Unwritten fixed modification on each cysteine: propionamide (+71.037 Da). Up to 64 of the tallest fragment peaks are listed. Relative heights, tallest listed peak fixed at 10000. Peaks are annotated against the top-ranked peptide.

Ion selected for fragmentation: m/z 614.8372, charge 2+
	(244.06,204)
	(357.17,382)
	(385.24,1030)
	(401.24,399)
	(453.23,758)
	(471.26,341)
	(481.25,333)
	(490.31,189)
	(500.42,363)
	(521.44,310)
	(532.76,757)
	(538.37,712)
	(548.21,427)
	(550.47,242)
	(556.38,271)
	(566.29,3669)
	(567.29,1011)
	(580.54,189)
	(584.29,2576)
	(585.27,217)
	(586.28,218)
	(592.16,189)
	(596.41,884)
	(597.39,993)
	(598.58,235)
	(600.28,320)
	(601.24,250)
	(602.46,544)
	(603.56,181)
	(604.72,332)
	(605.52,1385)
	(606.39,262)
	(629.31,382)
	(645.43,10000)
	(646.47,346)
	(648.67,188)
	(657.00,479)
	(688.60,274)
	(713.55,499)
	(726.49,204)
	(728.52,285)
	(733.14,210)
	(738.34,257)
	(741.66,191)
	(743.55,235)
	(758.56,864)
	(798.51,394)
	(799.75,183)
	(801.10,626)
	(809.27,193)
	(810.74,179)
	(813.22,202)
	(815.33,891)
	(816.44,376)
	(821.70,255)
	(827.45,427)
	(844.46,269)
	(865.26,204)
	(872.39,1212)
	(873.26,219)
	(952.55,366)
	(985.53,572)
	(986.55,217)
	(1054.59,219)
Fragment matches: b2 = 244.06, b3 = 357.17, y3 = 385.24, b4-H2O = 453.23, b4 = 471.26, y4 = 548.21, b5-H2O = 566.29, b5 = 584.29, b5 isotope = 585.27, precursor-H2O++ = 605.52, y5 = 645.43, y5 isotope = 646.47, y6 = 758.56, b7-NH3 = 827.45, b7 = 844.46, y7 = 872.39, y7 isotope = 873.26, y8 = 985.53, y8 isotope = 986.55, b9 = 1054.59
ID: ENINIPYPIR
Assignment confidence: 0.99
Other contenders: n/a
Error: -1.1 ppm
Bonds covered: 7 of 9

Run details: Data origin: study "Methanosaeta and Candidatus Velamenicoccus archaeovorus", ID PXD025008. Digestion was done with trypsin. Measured on LTQ Orbitrap Velos (CID). Low-resolution MS/MS; allow 0.5 m/z on fragment masses.